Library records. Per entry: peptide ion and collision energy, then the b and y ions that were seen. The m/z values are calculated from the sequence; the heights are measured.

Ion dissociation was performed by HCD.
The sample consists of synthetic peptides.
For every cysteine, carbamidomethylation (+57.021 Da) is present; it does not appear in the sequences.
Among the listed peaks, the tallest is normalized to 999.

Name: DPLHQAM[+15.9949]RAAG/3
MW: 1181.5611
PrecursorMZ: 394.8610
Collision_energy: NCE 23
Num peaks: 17
147.076 64 y2
213.087 86 b2
296.647 58 y6++
326.171 28 b3
331.666 44 b6++
360.677 50 y7++
374.215 76 y4
429.206 332 y8++
483.235 30 b8++
485.748 999 y9++
518.753 62 b9++
521.250 144 y5
534.274 376 y10++
554.272 39 b10++
591.289 37 b5
592.287 104 y6
720.346 126 y7

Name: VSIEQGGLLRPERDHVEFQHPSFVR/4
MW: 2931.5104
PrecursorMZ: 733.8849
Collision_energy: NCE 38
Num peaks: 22
175.119 639 y1
187.108 306 b2
303.174 199 y5++
371.703 65 y6++
508.288 201 y4
563.301 61 b15+++
605.341 999 y5
623.322 91 y10++
627.311 67 y15+++
742.399 227 y6
792.749 169 y20+++
827.416 123 y13++
835.435 397 y21+++
878.449 585 y22+++
916.144 457 y23+++
940.464 235 y15++
945.155 826 y24+++
1017.526 156 y8
1096.066 113 b19++
1146.569 155 y9
1164.596 95 b20++
1382.696 159 y11

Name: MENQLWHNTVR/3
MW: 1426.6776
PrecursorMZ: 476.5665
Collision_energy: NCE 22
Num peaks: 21
175.119 19 y1
261.090 234 b2
274.187 6 y2
313.672 54 y5++
375.133 15 b3
375.235 14 y3
406.712 82 y6++
463.254 89 y7++
470.211 16 b7++
489.278 65 y4
503.192 18 b4
527.283 66 y8++
577.756 4 b9++
584.305 999 y9++
616.276 18 b5
626.337 69 y5
648.826 762 y10++
802.355 3 b6
812.416 45 y6
925.500 20 y7
1053.559 2 y8

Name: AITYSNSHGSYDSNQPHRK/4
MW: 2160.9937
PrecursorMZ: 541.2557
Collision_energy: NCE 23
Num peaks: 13
185.128 102 b2
286.176 17 b3
433.733 13 y7++
542.917 14 y14+++
571.928 62 y15+++
620.603 7 b17+++
626.282 124 y16+++
644.805 10 y11++
659.965 999 y17+++
697.659 10 y18+++
713.335 5 y12++
813.872 5 y14++
857.388 27 y15++

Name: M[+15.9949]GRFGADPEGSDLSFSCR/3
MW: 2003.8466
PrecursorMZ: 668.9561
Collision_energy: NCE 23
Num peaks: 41
175.119 26 y1
285.129 7 y4++
328.645 15 y5++
335.150 53 y2
361.165 20 b3
376.163 99 b7++
385.187 48 y6++
422.182 184 y3
424.690 99 b8++
442.700 12 y7++
489.211 237 b9++
508.234 19 b4
514.727 46 y9++
517.722 175 b10++
561.238 135 b11++
565.255 14 b5
569.250 390 y4
579.248 8 y10++
618.751 781 b12++
627.775 487 y11++
636.292 106 b6
656.282 999 y5
675.293 251 b13++
685.288 37 y12++
718.809 146 b14++
751.319 750 b7
769.366 301 y6
792.343 20 b15++
835.859 12 b16++
848.372 23 b8
884.393 210 y7
929.413 11 y17++
971.425 118 y8
977.415 154 b9
1028.447 288 y9
1034.436 57 b10
1121.468 26 b11
1157.489 48 y10
1236.495 104 b12
1254.542 31 y11
1349.579 9 b13

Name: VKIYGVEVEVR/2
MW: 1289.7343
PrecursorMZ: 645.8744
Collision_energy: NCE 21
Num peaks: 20
175.119 49 y1
228.171 931 b2
274.187 284 y2
341.255 416 b3
403.230 56 y3
475.751 7 y8++
502.298 80 y4
504.318 188 b4
532.293 53 y9++
561.340 72 b5
596.340 334 y10++
631.341 222 y5
660.408 143 b6
730.409 107 y6
787.431 493 y7
789.451 52 b7
888.519 26 b8
950.494 836 y8
1017.562 154 b9
1063.578 999 y9

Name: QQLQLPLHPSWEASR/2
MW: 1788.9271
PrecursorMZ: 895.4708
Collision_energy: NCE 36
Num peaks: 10
175.119 262 y1
257.124 195 b2
333.188 109 y3
370.208 176 b3
735.342 77 y6
832.395 750 y7
969.454 170 y8
1179.591 999 y10
1292.675 138 y11
1420.733 125 y12

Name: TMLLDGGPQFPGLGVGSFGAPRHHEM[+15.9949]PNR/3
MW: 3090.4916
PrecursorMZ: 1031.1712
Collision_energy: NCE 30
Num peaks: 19
175.119 106 y1
233.095 836 b2
346.180 604 b3
459.264 54 b4
574.291 63 b5
595.286 58 y9++
804.876 58 y14++
882.921 115 y16++
939.463 74 y17++
967.974 71 y18++
1016.500 999 y19++
1060.513 97 b10
1090.034 218 y20++
1231.101 84 y23++
1259.611 254 y24++
1260.601 592 y10
1317.125 236 y25++
1317.623 643 y11
1373.667 104 y26++

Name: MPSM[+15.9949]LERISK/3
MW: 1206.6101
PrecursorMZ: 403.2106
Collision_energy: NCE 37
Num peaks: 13
147.113 935 y1
234.145 377 y2
316.690 51 y5++
347.229 102 y3
373.232 140 y6++
446.750 76 y7++
490.266 177 y8++
503.330 393 y4
538.792 98 y9++
632.373 737 y5
745.457 999 y6
892.492 130 y7
979.524 349 y8